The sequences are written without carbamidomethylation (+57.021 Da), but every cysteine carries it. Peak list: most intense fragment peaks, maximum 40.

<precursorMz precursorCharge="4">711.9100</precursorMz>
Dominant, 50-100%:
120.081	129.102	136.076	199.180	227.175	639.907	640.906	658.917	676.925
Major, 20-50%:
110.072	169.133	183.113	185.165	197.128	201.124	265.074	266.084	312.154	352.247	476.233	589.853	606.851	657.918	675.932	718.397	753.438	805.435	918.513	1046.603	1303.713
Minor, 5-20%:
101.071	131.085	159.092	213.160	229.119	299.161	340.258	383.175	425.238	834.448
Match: LLIVSNPVDILTYVAWKISGFPKNR selected as M+1 - 85%
Elemental formula: C135H215N33O34
Calculated mass: 2842.6109 Da
From protein: L-lactate dehydrogenase A chain (LDHA, P00338)
Residues: 133-157
Neutral mass: 2843.611 Da (M+1 peak)
Order not fixed by the main ion series: V4-V14, A15-W16, G20-R25
Fragment annotation:
  718.397 y(6)
  805.435 y(7)
  918.513 y(8)
  1046.603 y(9)
  1303.713 y(11)
  227.175 b(2)
  340.258 b(3)
  199.180 a(2)
  312.154 internal PVD
  425.238 internal PVDI
  120.081 imm. F
  136.076 imm. Y
  159.092 imm. W

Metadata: The biological source of the sample is Homo sapiens. Sample details: material: primary fibroblasts; treatment: interleukin 1-beta; extract: cytoplasmic fraction; method: Q Exactive, data-dependent, label-free. Protein cleavage by trypsin. The technique used to fragment the peptides was HCD.